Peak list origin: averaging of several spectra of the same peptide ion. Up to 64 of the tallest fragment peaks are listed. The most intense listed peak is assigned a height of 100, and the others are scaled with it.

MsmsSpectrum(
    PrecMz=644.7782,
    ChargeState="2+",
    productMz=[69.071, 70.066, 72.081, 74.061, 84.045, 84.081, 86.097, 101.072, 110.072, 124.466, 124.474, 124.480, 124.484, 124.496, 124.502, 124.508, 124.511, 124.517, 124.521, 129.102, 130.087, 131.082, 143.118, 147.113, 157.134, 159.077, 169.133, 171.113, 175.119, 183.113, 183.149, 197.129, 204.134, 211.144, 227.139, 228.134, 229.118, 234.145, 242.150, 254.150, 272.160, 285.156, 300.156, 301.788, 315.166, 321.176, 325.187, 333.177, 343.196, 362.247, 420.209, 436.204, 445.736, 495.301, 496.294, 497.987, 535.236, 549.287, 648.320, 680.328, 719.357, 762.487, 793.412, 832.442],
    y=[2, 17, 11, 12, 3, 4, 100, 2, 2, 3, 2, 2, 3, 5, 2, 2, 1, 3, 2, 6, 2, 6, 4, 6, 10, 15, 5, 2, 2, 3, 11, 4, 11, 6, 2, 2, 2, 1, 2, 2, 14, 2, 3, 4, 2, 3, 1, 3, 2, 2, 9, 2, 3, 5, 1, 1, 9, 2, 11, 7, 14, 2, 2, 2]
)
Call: MST(ph)GLALDSEGK (prob. 0.60); MS(ph)TGLALDSEGK (prob. 0.35)
Protein match: Uncharacterized protein YncE (yncE, P76116) | Location: 186-197 | Organism: Escherichia coli
Peaks accounted for for the leading candidate: 84.05 (E-H2O immonium) | 84.08 (K-NH3 immonium) | 86.10 (L/I immonium) | 129.10 (y1-H2O) | 130.09 (y1-NH3) | 143.12 (internal GL-CO) | 147.11 (y1) | 171.11 (internal GL) | 204.13 (y2) | 229.12 (internal LD) | 242.15 (internal GLA) | 300.16 (internal ALD) | 315.17 (y3-H2O) | 333.18 (y3) | 420.21 (y4) | 535.24 (y5) | 648.32 (y6) | 719.36 (y7) | 832.44 (y8)

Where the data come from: The sample is from Escherichia coli. Precursor fragmentation: HCD.